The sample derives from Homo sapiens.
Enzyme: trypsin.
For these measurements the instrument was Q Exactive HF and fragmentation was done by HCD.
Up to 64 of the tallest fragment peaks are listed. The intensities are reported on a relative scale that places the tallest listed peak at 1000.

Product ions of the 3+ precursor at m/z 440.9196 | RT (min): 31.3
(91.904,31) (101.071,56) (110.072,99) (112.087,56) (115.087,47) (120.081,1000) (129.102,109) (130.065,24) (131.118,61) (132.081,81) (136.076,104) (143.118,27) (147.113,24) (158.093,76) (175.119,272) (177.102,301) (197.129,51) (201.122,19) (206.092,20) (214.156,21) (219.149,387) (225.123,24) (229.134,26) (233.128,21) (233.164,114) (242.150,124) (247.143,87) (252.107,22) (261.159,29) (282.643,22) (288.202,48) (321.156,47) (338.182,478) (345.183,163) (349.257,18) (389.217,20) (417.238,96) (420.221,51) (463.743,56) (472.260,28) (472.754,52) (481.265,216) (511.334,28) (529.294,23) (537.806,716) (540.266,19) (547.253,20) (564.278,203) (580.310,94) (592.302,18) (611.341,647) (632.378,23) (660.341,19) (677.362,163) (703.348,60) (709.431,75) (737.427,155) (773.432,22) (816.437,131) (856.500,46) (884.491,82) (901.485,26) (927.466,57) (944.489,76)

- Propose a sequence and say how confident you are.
    VFLQLRPEYR, 0.99

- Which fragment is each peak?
  Imm-Q 101.071
Imm-R-NH3 112.087
Imm-F 120.081
Imm-Y 136.076
y1-NH3 158.093
y1 175.119
internal LQ-CO 214.156
a2 219.149
b2-H2O 229.134
internal FL-CO 233.164
internal LQ 242.150
b2 247.143
internal FL 261.159
y4^2 282.643
y2-NH3 321.156
y2 338.182
internal FLQ 389.217
y6^2 417.238
y7-H2O^2 472.260
y7-NH3^2 472.754
y7^2 481.265
internal LQLR 511.334
y8-NH3^2 529.294
y8^2 537.806
y4-NH3 547.253
y4 564.278
y9^2 611.341
y5-NH3 703.348
y6-NH3 816.437
y7-NH3 944.489

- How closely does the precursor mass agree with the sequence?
  The mass error is +1.5 ppm, as the calculated m/z is 440.9189.

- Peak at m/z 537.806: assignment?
  m/z 537.806 is due to y8^2, that is, the last 8 residues (LQLRPEYR), charge 2+.

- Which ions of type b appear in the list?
  b2.

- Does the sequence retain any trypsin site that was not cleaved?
  Zero missed sites.